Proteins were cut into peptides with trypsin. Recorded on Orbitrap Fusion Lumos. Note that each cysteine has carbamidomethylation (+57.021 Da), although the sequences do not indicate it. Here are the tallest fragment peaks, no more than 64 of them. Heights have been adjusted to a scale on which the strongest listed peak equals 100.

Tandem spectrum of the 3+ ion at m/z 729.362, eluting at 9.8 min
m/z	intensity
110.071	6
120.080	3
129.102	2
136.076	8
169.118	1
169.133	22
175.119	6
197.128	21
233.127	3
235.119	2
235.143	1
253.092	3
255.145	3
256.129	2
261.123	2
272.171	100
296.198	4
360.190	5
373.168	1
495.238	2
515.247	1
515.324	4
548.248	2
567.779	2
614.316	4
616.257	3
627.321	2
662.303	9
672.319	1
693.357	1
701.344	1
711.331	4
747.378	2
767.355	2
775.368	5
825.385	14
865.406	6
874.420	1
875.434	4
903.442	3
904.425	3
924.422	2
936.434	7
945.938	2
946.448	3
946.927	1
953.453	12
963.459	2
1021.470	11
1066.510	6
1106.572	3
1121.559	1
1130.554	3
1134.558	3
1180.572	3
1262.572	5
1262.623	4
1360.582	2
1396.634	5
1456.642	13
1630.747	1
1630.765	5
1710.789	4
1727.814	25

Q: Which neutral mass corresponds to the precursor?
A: It comes to 2185.064 Da, via (m/z − 1.00728) × 3.

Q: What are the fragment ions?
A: y1 = 175.12 | y2 = 272.17 | y6 = 825.39 | y7 = 953.45 | y9 = 1180.57 | y11 = 1396.63 | y12 2+ = 767.36 | y13 = 1630.77 | y14 = 1727.81 | y15 2+ = 945.94 | b2 = 197.13 | b3 = 296.20 | y2-NH3 = 255.15 | y14-NH3 = 1710.79 | a2 = 169.13 | int(YP-CO) = 233.13 | int(PH) = 235.12 | int(YP) = 261.12 | int(PVY) = 360.19 | int(YPPH) = 495.24 | int(PPHSE) = 548.25 | Imm-H = 110.07 | Imm-F = 120.08 | Imm-Y = 136.08

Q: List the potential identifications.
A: VPVYPPHSENIQYFQDPR (almost certain, 99%)

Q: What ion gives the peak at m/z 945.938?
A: m/z 945.938 is identified as y15 2+, representing the last 15 residues (YPPHSENIQYFQDPR), charge 2+.

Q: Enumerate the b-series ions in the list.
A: b2 and b3.